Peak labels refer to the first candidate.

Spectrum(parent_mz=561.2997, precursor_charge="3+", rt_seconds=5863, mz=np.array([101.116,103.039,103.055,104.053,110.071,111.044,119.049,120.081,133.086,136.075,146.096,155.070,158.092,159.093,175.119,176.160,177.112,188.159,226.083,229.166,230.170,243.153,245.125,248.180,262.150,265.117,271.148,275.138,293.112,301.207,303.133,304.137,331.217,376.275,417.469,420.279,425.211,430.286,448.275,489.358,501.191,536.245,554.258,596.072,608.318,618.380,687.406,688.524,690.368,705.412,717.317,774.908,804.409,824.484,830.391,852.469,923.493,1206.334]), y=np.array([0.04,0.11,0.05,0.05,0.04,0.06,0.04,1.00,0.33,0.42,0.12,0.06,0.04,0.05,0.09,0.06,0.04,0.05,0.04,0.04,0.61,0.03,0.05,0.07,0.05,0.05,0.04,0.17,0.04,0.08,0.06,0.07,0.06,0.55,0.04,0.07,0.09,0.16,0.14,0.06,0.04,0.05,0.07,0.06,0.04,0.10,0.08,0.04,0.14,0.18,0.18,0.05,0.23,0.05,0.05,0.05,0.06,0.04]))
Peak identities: 175.119 (y1), 262.150 (y2), 425.211 (y3), 554.258 (y4), 717.317 (y5), 301.207 (b1), 448.275 (b2), 618.380 (b4), 705.412 (b5), 158.092 (y1-NH3), 245.125 (y2-NH3), 536.245 (y4-H2O), 687.406 (b5-H2O), 420.279 (a2), 265.117 (int(YE-CO)), 293.112 (int(YE)), 120.081 (imm F), 136.075 (imm Y), 230.170 (tag ion)
Call: [+229.1629]-AFLGSFLYEYSR
P(correct): 99%
Other candidates: -
Mods: a TMT 6/10/11-plex tag on the N-terminus
Chemical formula: C78[13C]4H117N16[15N]O21
Precursor mass error: +3.5 ppm
Share of listed intensity explained: 50%
Protein match: Albumin (ALB, P02769)
Protein positions: 348-359
Protein's organism: Bos taurus
Neutral mass: 1680.877 Da

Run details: The sample is from Bos taurus. Recorded for this sample: strain: Holstein; material: blood plasma. Digestion protease: trypsin. The experiment used Q Exactive Plus as its mass spectrometer.